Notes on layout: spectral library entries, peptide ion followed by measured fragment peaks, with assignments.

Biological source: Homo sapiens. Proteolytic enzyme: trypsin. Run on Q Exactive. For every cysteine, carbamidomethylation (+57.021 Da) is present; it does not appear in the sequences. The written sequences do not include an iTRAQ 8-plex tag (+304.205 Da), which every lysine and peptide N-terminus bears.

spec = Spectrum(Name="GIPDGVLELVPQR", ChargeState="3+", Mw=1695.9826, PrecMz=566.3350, moz=[475.315,400.231,362.231,175.119,576.363,612.384,744.418,910.425,843.485,451.316,404.278,447.321,499.299,741.426,383.204,675.432,201.183,259.093,243.132,270.108,305.209,854.510,226.119,219.193,487.316,506.271,258.090,143.100,558.355,215.139,687.396,136.076,388.233,418.294,653.341,213.087,147.109,564.400,145.100,505.327], y=[100,66,64,56,52,48,43,42,34,34,34,33,33,33,32,29,28,28,25,23,23,22,21,20,18,18,18,18,16,16,16,16,16,15,15,15,15,15,14,14], label=["b2","y3","b1","y1","","y5","b5","","b6","","","a2","y4","y6","y3-17","","","","internal LE","internal PDG","","y7","internal PQ","","","","","","","internal LE-28","b4","","","","","internal PD","","","",""])
How sure: 99%

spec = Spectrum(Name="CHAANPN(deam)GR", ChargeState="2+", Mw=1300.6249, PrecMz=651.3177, moz=[366.271,362.271,232.140,163.098,160.088,162.095,201.183,175.119,374.231,219.193,997.419,203.183,147.109,110.072,141.094,364.266,277.169,837.394,145.100,465.237,143.100,176.114,159.105,444.220,163.111,221.193,158.093,361.270,441.254,858.417,267.139,700.337,602.300,305.209,574.305,112.087,161.110,547.358,171.104,215.114], y=[100,48,39,26,21,14,12,10,8,8,8,7,7,7,6,6,6,6,5,5,5,5,5,5,4,4,4,4,4,4,4,3,3,3,3,3,3,3,3,3], label=["","","y2","","","","","y1","","","","","","imm(H)","","","","y8","","b1","","","","y4","","","y1-17","","","b5","","y7","b2","","a2","imm(R-17)","","","","y2-17"])
How sure: 99%